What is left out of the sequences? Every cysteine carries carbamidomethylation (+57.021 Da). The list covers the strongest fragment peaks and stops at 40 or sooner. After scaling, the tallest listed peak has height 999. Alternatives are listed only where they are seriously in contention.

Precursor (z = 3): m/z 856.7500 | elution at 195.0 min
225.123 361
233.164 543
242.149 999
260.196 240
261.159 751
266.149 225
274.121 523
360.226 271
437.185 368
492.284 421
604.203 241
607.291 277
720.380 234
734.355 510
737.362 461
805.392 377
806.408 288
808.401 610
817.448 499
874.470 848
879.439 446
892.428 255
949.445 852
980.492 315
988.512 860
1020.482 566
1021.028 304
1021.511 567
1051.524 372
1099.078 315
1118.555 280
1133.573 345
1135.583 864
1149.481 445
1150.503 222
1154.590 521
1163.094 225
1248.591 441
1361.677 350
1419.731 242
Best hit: LFVWNDMNEPSVFNGPEVTMLK isolated at M+1 - 80%; LFVWN(deam)DMNEPSVFNGPEVTMLK - 5%
Source protein: Neutral alpha-glucosidase AB (GANAB, Q14697)
Position in protein: 537-558
Species: Homo sapiens
Matched peaks for the first candidate: a2+ at 233.164 | y2+ at 260.196 | b2+ at 261.159 | b3+ at 360.226 | y4+ at 492.284 | y7+ at 817.448 | y8+ at 874.470 | y9+ at 988.512 | y10-NH3+ at 1118.555 | y10+ at 1135.583

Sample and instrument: Species sampled: Homo sapiens. Sample details: material: cultured cells; medium: RPMI 1640 with 10% fetal calf serum. Precursor fragmentation: HCD.